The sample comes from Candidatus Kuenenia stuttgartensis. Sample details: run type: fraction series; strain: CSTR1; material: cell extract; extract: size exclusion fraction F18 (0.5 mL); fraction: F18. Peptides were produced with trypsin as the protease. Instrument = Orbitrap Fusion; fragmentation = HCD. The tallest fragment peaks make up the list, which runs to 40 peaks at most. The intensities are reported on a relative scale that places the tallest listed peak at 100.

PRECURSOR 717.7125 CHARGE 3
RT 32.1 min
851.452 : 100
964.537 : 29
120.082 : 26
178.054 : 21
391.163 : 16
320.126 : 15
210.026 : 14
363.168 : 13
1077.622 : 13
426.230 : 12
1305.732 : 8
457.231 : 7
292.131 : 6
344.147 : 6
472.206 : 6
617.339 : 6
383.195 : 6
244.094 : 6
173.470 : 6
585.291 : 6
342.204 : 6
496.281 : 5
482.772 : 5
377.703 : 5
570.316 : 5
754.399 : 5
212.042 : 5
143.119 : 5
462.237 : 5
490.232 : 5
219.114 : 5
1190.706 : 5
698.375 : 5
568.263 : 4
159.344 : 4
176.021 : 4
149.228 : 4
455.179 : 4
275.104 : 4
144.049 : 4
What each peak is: 851.45 is y7 | 964.54 is y8 | 120.08 is F immonium | 391.16 is b4 | 320.13 is b3 | 363.17 is a4 | 1077.62 is y9 | 426.23 is y7^2 | 1305.73 is y11 | 457.23 is internal DIDL | 292.13 is a3 | 344.15 is internal DID | 472.21 is internal QDID | 617.34 is y5 | 244.09 is internal QD | 342.20 is internal IDL | 482.77 is y8^2 | 377.70 is y6^2 | 754.40 is y6 | 462.24 is a5 | 490.23 is b5 | 219.11 is internal FA | 1190.71 is y10
Peptide: N(+0.98)GFAVQDIDLIIPHQSNLR - probable
Calculated monoisotopic mass: 2150.1120 Da
Mass error: +1.7 ppm
Bond coverage: 10 of 18
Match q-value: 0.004
Protein match: Beta-ketoacyl-[acyl-carrier-protein] synthase III (fabH, Q1PYH3)
Measured neutral mass: 2150.116 Da
Order not shown by the fragments: N1-F3, Q6-I8, Q15-R19